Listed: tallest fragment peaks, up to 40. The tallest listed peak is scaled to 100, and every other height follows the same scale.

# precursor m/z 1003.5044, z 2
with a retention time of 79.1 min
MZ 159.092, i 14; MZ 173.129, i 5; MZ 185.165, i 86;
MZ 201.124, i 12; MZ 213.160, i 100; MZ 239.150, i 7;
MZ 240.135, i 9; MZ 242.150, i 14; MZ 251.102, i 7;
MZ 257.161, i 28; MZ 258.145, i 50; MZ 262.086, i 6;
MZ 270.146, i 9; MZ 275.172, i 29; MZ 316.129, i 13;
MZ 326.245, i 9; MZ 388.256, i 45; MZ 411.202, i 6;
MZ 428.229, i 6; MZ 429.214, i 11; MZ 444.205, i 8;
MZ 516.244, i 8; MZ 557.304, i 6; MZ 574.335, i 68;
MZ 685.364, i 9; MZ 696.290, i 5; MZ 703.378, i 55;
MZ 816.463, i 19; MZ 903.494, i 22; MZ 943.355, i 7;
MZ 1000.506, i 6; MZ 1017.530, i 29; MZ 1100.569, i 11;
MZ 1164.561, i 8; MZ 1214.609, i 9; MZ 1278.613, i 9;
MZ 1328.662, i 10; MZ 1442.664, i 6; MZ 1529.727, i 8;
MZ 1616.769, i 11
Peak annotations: 275.172 -> y2 | 388.256 -> y3 | 574.335 -> y4 | 703.378 -> y5 | 816.463 -> y6 | 903.494 -> y7 | 1017.530 -> y8 | 1278.613 -> y10 | 213.160 -> b2 | 326.245 -> b3 | 257.161 -> y2-H2O | 258.145 -> y2-NH3 | 557.304 -> y4-NH3 | 685.364 -> y5-H2O | 1000.506 -> y8-NH3 | 1100.569 -> y9-CH4SO | 1328.662 -> y11-CH4SO | 1529.727 -> y13-CH4SO | 1616.769 -> y14-CH4SO | 185.165 -> a2 | 173.129 -> int(IS-CO) | 201.124 -> int(IS) | 242.150 -> int(LQ) | 262.086 -> int(NM(ox)) | 316.129 -> int(EW) | 411.202 -> int(IEW-H2O) | 428.229 -> int(WLQ) | 429.214 -> int(IEW) | 516.244 -> int(SIEW) | 159.092 -> imm W
ID: IVISSNNNM(ox)NSIEWLQK
Match confidence: 0.99
Modified residues: oxidation on M9
Formula: C86H140N24O29S
Precursor mass error: +0.2 ppm
Intensity explained: 91%
Protein match: Cytochrome c oxidase subunit 1 (Q2TIG8)
Protein positions: 238-254
Measured neutral mass: 2004.994 Da

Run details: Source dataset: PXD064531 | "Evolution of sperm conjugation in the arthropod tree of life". Experimental condition: organism: Cuerna striata; material: spermatostyles (pooled from several males); extract: SDS-PAGE gel slice, in-gel tryptic digest; fraction: gel slice 3. The protein sample was treated with trypsin for digestion. Spectra from Orbitrap Fusion Lumos.